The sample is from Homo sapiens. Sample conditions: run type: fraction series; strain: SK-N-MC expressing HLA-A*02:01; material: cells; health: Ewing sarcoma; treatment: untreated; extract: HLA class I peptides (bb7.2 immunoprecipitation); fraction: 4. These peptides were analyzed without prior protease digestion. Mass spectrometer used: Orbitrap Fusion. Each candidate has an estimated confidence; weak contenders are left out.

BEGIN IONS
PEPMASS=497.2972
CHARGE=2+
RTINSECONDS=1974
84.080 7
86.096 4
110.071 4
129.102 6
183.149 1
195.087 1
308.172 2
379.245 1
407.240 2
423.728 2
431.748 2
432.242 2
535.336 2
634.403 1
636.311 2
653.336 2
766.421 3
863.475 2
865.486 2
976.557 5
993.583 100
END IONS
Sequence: KVLGHVNNI (prob. 0.90)
Precursor mass error: +3.2 ppm
Explained intensity: 84%
Source protein: Ganglioside-induced differentiation-associated protein 1 (GDAP1, Q8TB36)
Protein positions: 291-299
Protein's organism: Homo sapiens
Observed mass: 992.580 Da
Order not fixed by the main ion series: G4-H5
Labelled peaks:
* 84.080 = immonium K-NH3
* 86.096 = immonium L/I
* 110.071 = immonium H
* 431.748 = b8^2
* 535.336 = b5
* 634.403 = b6
* 636.311 = y6-NH3
* 653.336 = y6
* 766.421 = y7
* 865.486 = y8
* 993.583 = precursor